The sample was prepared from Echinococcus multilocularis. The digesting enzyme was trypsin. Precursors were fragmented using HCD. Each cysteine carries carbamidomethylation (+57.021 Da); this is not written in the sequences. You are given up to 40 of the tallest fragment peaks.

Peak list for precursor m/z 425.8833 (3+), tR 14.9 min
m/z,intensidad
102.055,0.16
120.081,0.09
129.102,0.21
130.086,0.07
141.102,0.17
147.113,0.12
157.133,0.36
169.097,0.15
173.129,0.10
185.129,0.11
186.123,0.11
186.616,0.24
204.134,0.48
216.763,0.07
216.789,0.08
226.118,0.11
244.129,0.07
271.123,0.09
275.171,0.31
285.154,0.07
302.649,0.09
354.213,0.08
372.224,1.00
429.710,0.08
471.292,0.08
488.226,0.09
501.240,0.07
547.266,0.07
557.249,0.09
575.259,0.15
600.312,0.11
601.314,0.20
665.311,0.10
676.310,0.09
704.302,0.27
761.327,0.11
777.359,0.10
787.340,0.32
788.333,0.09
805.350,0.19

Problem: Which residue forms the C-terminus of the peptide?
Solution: K = lysine.

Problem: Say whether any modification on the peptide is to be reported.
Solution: No, none to report.

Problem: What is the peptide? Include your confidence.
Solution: MREASETVPAGK [99%]

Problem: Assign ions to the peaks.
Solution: y1 147.11, y2 204.13, y3 275.17, y4 372.22, y4 2+ 186.62, y5 471.29, b4 488.23, b5 575.26, b6 704.30, b7 805.35, b9 2+ 501.24, y1-H2O 129.10, y1-NH3 130.09, y2-H2O 186.12, y4-H2O 354.21, b2-NH3 271.12, b5-H2O 557.25, b7-H2O 787.34, a5 547.27, a6 676.31, a7 777.36, internal-PA-CO 141.10, internal-PA 169.10, internal-PAG 226.12, immonium E 102.06

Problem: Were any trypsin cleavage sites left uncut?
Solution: 1 missed: after R2.